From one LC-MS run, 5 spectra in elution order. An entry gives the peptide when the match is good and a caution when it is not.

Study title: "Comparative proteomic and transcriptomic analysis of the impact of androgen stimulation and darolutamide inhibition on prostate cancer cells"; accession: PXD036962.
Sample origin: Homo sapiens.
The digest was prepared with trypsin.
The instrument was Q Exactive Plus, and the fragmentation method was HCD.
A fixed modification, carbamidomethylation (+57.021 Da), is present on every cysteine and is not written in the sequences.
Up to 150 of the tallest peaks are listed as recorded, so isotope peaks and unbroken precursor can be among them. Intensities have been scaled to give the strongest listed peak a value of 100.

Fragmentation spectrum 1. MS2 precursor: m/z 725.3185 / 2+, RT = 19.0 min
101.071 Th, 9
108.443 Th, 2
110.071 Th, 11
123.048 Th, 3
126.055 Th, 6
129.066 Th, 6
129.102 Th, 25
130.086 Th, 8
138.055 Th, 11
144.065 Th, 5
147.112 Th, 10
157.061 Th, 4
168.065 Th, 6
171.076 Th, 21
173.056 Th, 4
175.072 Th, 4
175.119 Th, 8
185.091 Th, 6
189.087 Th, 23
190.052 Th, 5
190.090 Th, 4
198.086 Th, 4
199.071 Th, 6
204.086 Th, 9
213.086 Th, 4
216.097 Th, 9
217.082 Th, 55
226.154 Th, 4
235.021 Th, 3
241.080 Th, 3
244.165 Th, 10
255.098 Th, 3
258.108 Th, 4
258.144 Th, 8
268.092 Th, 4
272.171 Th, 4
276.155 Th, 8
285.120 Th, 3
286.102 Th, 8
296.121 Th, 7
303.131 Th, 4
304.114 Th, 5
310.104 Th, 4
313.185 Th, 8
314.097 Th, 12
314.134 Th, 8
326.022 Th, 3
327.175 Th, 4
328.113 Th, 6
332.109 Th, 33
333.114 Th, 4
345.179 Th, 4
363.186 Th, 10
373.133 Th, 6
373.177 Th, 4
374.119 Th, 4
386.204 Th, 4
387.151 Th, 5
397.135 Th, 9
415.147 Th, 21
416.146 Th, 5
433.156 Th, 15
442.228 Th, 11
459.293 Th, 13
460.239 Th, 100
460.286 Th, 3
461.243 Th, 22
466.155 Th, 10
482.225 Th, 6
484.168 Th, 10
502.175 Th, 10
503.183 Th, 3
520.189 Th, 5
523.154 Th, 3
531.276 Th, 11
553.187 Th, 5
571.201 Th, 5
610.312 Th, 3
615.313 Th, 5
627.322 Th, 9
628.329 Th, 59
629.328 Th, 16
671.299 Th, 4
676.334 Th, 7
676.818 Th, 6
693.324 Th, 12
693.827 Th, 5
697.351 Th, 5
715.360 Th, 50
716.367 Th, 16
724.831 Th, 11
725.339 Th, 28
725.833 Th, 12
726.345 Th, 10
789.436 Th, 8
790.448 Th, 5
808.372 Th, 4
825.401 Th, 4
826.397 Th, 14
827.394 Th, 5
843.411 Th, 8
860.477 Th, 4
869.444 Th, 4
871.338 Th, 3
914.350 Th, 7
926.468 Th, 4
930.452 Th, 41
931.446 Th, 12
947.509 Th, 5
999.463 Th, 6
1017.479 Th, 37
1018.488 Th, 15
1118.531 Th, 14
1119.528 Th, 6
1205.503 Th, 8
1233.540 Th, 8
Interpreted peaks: y1 at 147.112, y2 at 276.155, y3 at 363.186, y4 at 460.239, y5 at 531.276, y6 at 628.329, y7 at 715.360, y8 at 843.411, y9 at 930.452, y10 at 1017.479, y11 at 1118.531, b2 at 217.082, b3 at 332.109, b4 at 433.156, b5 at 520.189, y1-H2O at 129.102, y1-NH3 at 130.086, y2-H2O at 258.144, y3-H2O at 345.179, y4-H2O at 442.228, y6-H2O at 610.312, y7-H2O at 697.351, y8-H2O at 825.401, y8-NH3 at 826.397, y10-H2O at 999.463, b2-H2O at 199.071, b3-H2O at 314.097, b4-H2O at 415.147, b5-H2O at 502.175, a2 at 189.087, a3 at 304.114, internal SS-H2O at 157.061, internal SS at 175.072, internal SP at 185.091, internal SQ-H2O at 198.086, internal SQ at 216.097, internal SSQ-H2O at 285.120, internal PSE-H2O at 296.121, internal SSQ at 303.131, internal PSE at 314.134, internal PAPSE at 482.225, imm. Q at 101.071, a2 isotope at 190.090, b3 isotope at 333.114, b4-H2O isotope at 416.146, y4 isotope at 461.243, b5-H2O isotope at 503.183, y6 isotope at 629.328, y7 isotope at 716.367, y8-NH3 isotope at 827.394, y10 isotope at 1018.488, y11 isotope at 1119.528
Suggested sequence: TDDTSSQSPAPSEK - 0.99
Calculated mass: 1448.6267 Da
Error: -2.9 ppm
Share of listed intensity explained: 64%
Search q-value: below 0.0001
Source protein: Ski oncogene (SKI, P12755)

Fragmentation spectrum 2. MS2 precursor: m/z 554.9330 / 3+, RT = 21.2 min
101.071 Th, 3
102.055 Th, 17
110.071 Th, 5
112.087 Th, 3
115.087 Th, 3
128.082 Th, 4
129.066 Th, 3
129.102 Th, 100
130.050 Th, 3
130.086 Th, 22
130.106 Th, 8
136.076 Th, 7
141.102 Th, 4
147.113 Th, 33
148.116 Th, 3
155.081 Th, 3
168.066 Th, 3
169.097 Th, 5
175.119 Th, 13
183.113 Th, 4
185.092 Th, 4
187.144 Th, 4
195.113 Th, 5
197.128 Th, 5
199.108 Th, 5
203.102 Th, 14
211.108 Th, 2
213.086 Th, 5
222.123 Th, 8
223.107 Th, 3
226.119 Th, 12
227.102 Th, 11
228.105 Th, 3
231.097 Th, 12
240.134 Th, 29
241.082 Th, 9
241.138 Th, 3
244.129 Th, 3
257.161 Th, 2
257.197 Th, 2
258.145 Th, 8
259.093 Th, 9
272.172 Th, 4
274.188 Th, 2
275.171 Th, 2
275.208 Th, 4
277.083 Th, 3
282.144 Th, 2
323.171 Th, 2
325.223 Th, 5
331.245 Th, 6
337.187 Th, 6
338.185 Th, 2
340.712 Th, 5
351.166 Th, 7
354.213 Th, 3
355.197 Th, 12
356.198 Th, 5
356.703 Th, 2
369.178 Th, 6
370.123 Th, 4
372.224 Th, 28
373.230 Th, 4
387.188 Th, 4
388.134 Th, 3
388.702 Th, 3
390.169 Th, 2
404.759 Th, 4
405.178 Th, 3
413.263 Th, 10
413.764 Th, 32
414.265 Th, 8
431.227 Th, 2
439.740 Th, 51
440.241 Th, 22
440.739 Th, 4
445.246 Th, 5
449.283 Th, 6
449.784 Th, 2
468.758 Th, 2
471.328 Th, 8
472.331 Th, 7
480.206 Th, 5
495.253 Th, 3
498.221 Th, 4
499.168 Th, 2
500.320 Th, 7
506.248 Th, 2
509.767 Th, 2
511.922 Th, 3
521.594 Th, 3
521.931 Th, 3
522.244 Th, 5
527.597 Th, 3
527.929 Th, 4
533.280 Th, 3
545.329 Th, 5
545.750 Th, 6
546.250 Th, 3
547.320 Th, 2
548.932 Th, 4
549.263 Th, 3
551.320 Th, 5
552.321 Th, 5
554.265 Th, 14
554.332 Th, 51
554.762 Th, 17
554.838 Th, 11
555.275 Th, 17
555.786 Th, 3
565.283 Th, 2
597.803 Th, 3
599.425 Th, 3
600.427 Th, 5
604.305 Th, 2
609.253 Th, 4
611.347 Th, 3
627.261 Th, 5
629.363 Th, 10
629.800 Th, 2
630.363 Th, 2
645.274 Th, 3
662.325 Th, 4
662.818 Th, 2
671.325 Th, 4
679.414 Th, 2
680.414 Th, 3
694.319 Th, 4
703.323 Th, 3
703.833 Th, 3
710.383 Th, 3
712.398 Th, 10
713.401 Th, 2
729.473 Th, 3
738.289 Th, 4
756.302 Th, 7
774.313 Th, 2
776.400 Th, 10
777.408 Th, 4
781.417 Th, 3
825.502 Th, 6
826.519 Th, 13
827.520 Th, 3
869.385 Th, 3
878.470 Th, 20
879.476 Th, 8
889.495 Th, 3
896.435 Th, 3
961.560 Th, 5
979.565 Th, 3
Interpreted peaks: y1 at 147.113, y2 at 275.171, y3 at 372.224, y4 at 500.320, y5 at 629.363, y6 at 776.400, y6(2+) at 388.702, y7 at 889.495, y7(2+) at 445.246, y8(2+) at 509.767, y11(2+) at 703.323, y12(3+) at 511.922, b2 at 258.145, b3 at 387.188, b5 at 645.274, b6 at 774.313, y1-H2O at 129.102, y1-NH3 at 130.086, y2-H2O at 257.161, y3-H2O at 354.213, y3-NH3 at 355.197, y5-H2O at 611.347, y6-CH4SO at 712.398, y6-CH4SO(2+) at 356.703, y9-H2O(2+) at 565.283, y10-H2O(2+) at 629.800, y11-H2O(2+) at 694.319, b2-H2O at 240.134, b3-H2O at 369.178, b3-H2O(2+) at 185.092, b4-H2O at 498.221, b5-H2O at 627.261, b6-H2O at 756.302, b7-H2O at 869.385, a1 at 102.055, precursor-H2O(3+) at 548.932, internal EEE-H2O at 370.123, internal EEE at 388.134, internal ELM[Oxidation] at 390.169, internal M[Oxidation]EK at 405.178, imm. Q at 101.071, y1-H2O isotope at 130.106, y1 isotope at 148.116, b2-H2O isotope at 241.138, y3-NH3 isotope at 356.198, y3 isotope at 373.230, precursor-H2O(3+) isotope at 549.263, y5 isotope at 630.363, y6-CH4SO isotope at 713.401, y6 isotope at 777.408
Suggested sequence: EKEEEELM[Oxidation]EKPQK - 0.99
Calculated mass: 1661.7818 Da
Error: -2.8 ppm
Share of listed intensity explained: 39%
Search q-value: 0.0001
Source protein: Protein Red (IK, Q13123)

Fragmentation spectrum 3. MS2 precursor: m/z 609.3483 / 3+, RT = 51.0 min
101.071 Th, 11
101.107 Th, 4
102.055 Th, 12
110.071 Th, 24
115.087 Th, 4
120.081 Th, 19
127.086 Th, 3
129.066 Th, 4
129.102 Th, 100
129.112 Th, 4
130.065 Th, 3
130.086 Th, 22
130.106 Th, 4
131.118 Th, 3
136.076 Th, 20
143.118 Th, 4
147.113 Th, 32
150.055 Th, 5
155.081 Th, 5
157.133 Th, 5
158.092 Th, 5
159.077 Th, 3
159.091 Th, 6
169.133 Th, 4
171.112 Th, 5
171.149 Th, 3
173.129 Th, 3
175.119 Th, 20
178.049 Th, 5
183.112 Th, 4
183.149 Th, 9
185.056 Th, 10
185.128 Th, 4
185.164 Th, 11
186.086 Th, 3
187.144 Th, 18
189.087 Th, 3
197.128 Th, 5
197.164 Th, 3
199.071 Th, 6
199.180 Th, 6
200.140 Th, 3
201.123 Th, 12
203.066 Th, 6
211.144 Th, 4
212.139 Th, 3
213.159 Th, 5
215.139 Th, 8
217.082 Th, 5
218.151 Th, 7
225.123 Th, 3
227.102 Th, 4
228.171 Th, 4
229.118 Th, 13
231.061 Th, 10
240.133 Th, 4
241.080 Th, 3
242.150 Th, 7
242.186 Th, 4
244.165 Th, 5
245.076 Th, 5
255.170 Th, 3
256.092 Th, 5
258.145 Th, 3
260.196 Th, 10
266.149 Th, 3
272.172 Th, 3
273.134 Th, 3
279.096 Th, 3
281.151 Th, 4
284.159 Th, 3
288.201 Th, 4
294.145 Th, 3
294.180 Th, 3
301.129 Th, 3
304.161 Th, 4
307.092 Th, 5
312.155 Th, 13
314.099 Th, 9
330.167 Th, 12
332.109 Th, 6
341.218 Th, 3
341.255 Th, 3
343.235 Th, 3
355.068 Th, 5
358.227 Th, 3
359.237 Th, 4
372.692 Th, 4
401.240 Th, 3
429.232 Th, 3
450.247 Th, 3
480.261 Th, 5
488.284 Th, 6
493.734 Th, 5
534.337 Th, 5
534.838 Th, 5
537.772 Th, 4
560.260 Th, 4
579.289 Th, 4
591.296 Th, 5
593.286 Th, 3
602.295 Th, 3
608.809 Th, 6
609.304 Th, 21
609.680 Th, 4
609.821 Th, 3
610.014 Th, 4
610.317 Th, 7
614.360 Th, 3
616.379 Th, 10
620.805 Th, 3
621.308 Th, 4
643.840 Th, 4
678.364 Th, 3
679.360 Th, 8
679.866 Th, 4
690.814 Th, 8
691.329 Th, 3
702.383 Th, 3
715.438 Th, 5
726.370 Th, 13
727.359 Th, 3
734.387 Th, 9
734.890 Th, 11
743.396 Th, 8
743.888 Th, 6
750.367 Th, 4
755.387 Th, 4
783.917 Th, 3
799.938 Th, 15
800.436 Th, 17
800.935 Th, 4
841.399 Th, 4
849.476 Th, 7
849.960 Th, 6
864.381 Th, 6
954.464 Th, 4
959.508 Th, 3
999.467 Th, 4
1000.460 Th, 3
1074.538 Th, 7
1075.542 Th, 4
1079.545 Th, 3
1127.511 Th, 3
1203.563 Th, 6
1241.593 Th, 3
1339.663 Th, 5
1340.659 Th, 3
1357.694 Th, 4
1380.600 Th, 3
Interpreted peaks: y1 at 147.113, y2 at 260.196, y5 at 616.379, y7(2+) at 450.247, y11(2+) at 643.840, y12 at 1357.694, y12(2+) at 679.360, y13(2+) at 743.396, y14(2+) at 799.938, y15(2+) at 849.476, b2 at 228.171, b3 at 341.255, b13(2+) at 734.387, b14(2+) at 783.917, y1-H2O at 129.102, y1-NH3 at 130.086, y2-H2O at 242.186, y13-NH3(2+) at 734.890, b2-NH3 at 211.144, a1 at 101.107, imm. Q at 101.071, imm. E at 102.055, imm. R at 129.112, imm. W at 159.091, y12(2+) isotope at 679.866, y14(2+) isotope at 800.436, y14(2+) 2nd isotope at 800.935
Suggested sequence: KVLQAGSSRPWQEVLK - 0.99
Calculated mass: 1825.0210 Da
Error: +1.1 ppm
Share of listed intensity explained: 32%
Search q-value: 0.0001
Source protein: Angiotensin-converting enzyme (ACE, P12821)

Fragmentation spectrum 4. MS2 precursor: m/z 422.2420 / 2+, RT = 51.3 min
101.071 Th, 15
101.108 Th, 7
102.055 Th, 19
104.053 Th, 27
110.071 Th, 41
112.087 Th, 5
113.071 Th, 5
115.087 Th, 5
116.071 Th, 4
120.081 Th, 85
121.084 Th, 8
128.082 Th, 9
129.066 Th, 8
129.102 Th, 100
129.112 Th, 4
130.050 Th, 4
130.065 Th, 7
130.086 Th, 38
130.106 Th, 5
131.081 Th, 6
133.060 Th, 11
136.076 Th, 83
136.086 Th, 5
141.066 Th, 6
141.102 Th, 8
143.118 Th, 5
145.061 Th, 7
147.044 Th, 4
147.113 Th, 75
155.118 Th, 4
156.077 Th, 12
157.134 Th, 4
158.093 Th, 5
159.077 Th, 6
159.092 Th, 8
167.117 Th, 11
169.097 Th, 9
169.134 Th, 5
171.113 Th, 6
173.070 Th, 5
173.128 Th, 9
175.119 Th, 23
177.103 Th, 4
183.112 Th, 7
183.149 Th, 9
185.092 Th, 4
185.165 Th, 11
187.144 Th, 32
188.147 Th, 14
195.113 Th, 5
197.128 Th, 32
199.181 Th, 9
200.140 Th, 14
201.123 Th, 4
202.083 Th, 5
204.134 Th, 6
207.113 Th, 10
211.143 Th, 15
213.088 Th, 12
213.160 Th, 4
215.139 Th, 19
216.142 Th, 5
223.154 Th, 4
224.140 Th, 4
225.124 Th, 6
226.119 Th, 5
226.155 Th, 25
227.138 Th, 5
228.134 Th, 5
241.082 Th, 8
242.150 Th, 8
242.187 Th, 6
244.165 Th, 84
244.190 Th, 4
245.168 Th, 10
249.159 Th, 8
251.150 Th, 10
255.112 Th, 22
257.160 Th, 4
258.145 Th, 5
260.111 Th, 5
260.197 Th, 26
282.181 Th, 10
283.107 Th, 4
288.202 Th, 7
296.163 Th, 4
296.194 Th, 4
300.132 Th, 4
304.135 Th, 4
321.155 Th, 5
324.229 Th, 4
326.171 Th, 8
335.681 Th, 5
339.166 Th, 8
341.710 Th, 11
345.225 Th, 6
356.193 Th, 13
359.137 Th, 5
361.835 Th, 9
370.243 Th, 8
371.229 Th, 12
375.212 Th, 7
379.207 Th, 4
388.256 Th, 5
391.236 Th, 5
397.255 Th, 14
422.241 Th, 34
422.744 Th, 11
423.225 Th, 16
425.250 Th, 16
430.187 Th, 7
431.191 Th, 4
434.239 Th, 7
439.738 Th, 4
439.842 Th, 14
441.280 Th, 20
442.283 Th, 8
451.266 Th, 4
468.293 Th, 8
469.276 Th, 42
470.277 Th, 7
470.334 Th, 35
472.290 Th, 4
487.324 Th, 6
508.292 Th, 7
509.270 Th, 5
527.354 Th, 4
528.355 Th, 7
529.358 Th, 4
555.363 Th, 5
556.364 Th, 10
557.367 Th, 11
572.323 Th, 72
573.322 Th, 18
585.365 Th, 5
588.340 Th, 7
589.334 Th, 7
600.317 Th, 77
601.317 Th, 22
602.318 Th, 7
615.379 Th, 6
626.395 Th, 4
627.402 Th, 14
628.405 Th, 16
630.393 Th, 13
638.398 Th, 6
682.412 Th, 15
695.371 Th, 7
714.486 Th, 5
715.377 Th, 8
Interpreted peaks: y1 at 147.113, y2 at 244.165, y6 at 715.377, b2 at 258.145, y1-H2O at 129.102, y1-NH3 at 130.086, y2-H2O at 226.155, y2-NH3 at 227.138, a1 at 101.108, imm. E at 102.055, imm. R-NH3 at 112.087, imm. R at 129.112, y2 isotope at 245.168
Suggested sequence: KEREGPK - 0.70 or something else - 0.30

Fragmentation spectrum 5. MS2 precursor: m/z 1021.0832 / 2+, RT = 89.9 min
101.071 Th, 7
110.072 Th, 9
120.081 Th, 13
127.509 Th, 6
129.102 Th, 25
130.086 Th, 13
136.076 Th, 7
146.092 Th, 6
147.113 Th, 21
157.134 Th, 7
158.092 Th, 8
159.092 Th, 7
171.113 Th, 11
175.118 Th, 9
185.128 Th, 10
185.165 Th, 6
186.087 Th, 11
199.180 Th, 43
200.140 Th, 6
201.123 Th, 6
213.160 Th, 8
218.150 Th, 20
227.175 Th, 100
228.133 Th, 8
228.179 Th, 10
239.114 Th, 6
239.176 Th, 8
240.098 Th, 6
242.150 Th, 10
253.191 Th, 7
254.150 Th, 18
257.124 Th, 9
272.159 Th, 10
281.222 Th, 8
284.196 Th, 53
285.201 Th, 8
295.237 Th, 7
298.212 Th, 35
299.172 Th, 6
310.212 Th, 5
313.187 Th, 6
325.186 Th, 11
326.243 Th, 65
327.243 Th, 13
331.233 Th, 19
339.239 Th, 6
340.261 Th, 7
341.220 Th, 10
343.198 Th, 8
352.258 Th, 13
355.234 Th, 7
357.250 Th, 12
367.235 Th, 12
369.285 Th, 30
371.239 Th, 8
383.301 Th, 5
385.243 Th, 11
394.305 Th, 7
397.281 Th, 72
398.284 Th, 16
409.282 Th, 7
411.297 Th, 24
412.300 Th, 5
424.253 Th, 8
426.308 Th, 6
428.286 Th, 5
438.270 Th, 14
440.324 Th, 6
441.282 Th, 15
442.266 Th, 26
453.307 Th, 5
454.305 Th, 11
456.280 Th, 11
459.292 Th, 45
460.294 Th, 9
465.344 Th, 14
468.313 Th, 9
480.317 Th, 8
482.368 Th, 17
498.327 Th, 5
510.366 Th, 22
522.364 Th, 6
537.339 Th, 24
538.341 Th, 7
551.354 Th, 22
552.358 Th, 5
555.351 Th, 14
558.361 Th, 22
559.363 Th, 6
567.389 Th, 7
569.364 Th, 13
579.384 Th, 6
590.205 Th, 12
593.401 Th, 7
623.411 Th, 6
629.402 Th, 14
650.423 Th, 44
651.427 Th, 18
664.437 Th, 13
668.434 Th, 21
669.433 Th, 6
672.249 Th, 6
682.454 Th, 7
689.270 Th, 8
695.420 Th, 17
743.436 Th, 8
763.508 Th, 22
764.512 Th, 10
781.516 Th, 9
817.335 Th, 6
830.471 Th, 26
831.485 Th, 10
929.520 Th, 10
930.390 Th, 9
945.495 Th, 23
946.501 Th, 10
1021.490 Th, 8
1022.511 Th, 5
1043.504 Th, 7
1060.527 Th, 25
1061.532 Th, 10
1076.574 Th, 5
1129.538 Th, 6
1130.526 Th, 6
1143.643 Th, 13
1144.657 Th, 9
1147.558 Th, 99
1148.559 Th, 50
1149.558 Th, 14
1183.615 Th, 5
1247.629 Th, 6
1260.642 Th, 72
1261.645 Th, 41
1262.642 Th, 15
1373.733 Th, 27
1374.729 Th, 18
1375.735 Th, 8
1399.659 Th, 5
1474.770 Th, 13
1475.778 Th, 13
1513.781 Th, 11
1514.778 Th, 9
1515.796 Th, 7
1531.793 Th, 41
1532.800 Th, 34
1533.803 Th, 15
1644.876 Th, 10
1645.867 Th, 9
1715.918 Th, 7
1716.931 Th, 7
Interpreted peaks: y1 at 147.113, y2 at 218.150, y3 at 331.233, y4 at 459.292, y5 at 558.361, y6 at 629.402, y7 at 743.436, y8 at 830.471, y9 at 945.495, y10 at 1060.527, y11 at 1147.558, y12 at 1260.642, y13 at 1373.733, y14 at 1474.770, y15 at 1531.793, y16 at 1644.876, y17 at 1715.918, b2 at 227.175, b3 at 326.243, b4 at 397.281, b5 at 510.366, b6 at 567.389, b7 at 668.434, b8 at 781.516, y1-H2O at 129.102, y1-NH3 at 130.086, y2-H2O at 200.140, y2-NH3 at 201.123, y4-H2O at 441.282, y4-NH3 at 442.266, y10-NH3 at 1043.504, y11-H2O at 1129.538, y11-NH3 at 1130.526, y15-H2O at 1513.781, b7-H2O at 650.423, b8-H2O at 763.508, a2 at 199.180, a4 at 369.285, a5 at 482.368, internal AL-CO at 157.134, internal NA-CO at 158.092, internal VA at 171.113, internal AL at 185.128, internal LV-CO at 185.165, internal NA at 186.087, internal LV at 213.160, internal VQ at 228.133, internal QL at 242.150, internal LGT-H2O at 254.150, internal LGT at 272.159, internal LVA at 284.196, internal AVQ at 299.172, internal QLA at 313.187, internal VQL at 341.220, internal ALGT at 343.198, internal LGTL at 385.243, imm. Q at 101.071, b2 isotope at 228.179, internal LVA isotope at 285.201, b3 isotope at 327.243, b4 isotope at 398.284, y4 isotope at 460.294, y5 isotope at 559.363, b7-H2O isotope at 651.427, b7 isotope at 669.433, b8-H2O isotope at 764.512, y9 isotope at 946.501, y10 isotope at 1061.532, y11 isotope at 1148.559, y11 2nd isotope at 1149.558, y12 isotope at 1261.645, y12 2nd isotope at 1262.642, y13 isotope at 1374.729, y13 2nd isotope at 1375.735, y14 isotope at 1475.778, y15-H2O isotope at 1514.778, y15 isotope at 1532.800, y15 2nd isotope at 1533.803, y16 isotope at 1645.867, y17 isotope at 1716.931
Suggested sequence: LLVALGTLISDDSNAVQLAK - 0.99
Calculated mass: 2040.1467 Da
Error: +2.5 ppm
Share of listed intensity explained: 71%
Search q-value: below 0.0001
Source protein: Phospholipase A-2-activating protein (PLAA, Q9Y263)